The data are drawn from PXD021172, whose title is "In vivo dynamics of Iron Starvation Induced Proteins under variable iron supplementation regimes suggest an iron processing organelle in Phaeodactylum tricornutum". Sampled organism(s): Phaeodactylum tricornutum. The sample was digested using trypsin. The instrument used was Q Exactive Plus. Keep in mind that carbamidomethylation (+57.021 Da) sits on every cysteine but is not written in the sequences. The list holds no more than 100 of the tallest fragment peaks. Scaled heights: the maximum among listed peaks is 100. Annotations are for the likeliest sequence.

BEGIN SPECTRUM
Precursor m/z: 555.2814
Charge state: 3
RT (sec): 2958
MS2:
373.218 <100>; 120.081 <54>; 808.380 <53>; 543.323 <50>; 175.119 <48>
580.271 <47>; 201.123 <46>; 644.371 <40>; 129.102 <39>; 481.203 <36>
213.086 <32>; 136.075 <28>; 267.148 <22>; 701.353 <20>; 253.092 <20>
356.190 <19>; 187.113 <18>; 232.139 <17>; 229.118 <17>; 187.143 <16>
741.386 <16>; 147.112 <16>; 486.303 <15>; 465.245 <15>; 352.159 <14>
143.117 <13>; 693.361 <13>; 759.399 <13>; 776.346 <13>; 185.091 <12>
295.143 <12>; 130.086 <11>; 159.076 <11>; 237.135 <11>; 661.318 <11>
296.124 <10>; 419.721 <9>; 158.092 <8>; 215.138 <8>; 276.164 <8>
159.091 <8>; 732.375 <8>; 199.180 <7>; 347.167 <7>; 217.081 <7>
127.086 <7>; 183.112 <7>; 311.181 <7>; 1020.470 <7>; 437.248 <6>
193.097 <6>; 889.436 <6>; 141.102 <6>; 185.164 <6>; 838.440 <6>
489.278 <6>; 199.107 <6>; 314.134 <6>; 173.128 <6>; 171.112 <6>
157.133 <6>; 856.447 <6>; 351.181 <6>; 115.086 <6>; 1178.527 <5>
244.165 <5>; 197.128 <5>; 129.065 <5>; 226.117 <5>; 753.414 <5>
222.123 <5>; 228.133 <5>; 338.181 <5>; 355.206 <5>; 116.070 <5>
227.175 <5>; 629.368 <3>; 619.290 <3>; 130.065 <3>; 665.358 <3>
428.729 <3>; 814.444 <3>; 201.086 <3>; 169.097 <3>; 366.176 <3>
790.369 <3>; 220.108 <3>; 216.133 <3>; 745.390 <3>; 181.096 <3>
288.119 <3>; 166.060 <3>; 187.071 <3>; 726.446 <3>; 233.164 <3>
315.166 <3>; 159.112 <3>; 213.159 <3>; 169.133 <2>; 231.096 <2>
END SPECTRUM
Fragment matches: 175.119: y1, 276.164: y2, 373.218: y3, 187.113: y3++, 486.303: y4, 543.323: y5, 644.371: y6, 759.399: y7, 856.447: y8, 428.729: y8++, 229.118: b2, 465.245: b4, 580.271: b5, 693.361: b6, 808.380: b7, 1178.527: b11, 158.092: y1-NH3, 355.206: y3-H2O, 356.190: y3-NH3, 741.386: y7-H2O, 838.440: y8-H2O, 419.721: y8-H2O++, 790.369: b7-H2O, 201.123: a2, 437.248: a4, 665.358: a6, 143.117: GL-CO internal, 159.076: TG internal, 171.112: GL internal, 181.096: PT-H2O internal, 185.091: DP-CO internal, 185.164: IV-CO internal, 199.107: PT internal, 213.086: DP internal, 213.159: IV internal, 217.081: DT internal, 237.135: VH internal, 253.092: HD internal, 296.124: PDT-H2O internal, 314.134: PDT internal, 352.159: VHD internal, 366.176: HDI internal, 481.203: HDID internal
Possible peptides:
* DIVHDIDPDTGLPTR | 99%
PTMs: none; Calculated mass: 1662.8213 Da; Intensity explained: 62%; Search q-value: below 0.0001; Protein: Zeta-carotene desaturase, chloroplastic/chromoplastic (ZDS, B7FPC4); Position in protein: 327-341; Neutral mass: 1662.822 Da; Order taken from the database: D1-I2, V3-H4